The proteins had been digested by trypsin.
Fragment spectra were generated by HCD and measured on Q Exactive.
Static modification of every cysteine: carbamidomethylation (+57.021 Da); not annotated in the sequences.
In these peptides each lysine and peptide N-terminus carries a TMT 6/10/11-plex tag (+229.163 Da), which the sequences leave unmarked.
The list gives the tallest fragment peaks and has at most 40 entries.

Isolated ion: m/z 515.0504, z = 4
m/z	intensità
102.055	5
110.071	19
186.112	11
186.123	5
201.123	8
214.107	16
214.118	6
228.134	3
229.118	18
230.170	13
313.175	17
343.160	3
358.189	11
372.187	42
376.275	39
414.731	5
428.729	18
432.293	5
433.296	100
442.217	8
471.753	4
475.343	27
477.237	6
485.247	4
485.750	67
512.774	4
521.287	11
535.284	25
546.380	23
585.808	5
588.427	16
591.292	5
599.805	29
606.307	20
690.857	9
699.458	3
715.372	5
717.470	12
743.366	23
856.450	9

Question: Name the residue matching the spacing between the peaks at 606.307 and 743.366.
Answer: The distance between the peaks is 137.059, which fits the residue mass of histidine (H), 137.059.

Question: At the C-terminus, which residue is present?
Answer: Residue: lysine (K).

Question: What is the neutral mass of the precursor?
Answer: 2056.172 Da, i.e. (m/z − 1.00728) × 4.

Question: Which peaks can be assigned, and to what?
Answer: 376.275 = y_1 +K, 433.296 = y_2 +G, 546.380 = y_3 +L, 606.307 = b_3 +DFN, 743.366 = b_4 +H, 372.187 = b_4++, 856.450 = b_5 +I, 428.729 = b_5++, 485.750 = b_6++ +N, 535.284 = b_7++ +V, 599.805 = b_8++ +E, 477.237 = b_6-NH3++, 591.292 = b_8-NH3++, 690.857 = b_10-H2O++, 715.372 = a_4, 186.123 = internal NV-CO, 201.123 = internal LS, 214.118 = internal NV, 228.134 = internal IN, 229.118 = internal VE, 343.160 = internal NVE, 102.055 = imm(E), 110.071 = imm(H), 230.170 = cleaved tag

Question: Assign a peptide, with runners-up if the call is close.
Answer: DFNHINVELSLLGK [99%]